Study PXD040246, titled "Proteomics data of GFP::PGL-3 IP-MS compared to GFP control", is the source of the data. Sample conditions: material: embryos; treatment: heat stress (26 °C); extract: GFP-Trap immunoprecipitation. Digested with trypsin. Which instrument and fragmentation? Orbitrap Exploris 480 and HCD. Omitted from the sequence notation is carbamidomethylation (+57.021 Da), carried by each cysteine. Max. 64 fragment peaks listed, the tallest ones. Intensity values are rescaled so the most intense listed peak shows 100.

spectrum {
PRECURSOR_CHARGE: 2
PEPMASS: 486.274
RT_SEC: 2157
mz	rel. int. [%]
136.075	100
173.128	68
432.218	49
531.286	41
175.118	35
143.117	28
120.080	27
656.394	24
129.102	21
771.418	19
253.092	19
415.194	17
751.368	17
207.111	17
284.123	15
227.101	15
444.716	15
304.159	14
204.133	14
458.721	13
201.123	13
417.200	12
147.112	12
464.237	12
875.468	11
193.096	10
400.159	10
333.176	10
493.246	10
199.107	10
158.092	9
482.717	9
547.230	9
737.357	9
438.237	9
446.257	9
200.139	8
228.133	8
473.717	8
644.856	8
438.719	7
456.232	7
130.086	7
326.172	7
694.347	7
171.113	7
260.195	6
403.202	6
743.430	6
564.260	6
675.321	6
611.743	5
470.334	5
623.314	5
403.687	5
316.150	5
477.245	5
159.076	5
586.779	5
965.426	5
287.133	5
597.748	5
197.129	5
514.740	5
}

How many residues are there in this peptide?
The peptide is 9 residues long.

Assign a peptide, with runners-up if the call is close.
SIDPLLEGK
Estimated confidence: confident

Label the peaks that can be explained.
y1-H2O: 129.10
y1-NH3: 130.09
y1: 147.11
a2: 173.13
b2: 201.12
y2: 204.13
b3: 316.15
y3: 333.18
y4: 446.26
y6: 656.39
y7: 771.42

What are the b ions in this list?
b2 and b3.

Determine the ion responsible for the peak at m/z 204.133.
The signal at m/z 204.133 is annotated y2: the last 2 residues (GK), charge 1+.

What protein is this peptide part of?
ATP-dependent RNA helicase (B0511.6, O61815), residues 98 to 106.

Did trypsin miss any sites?
Zero.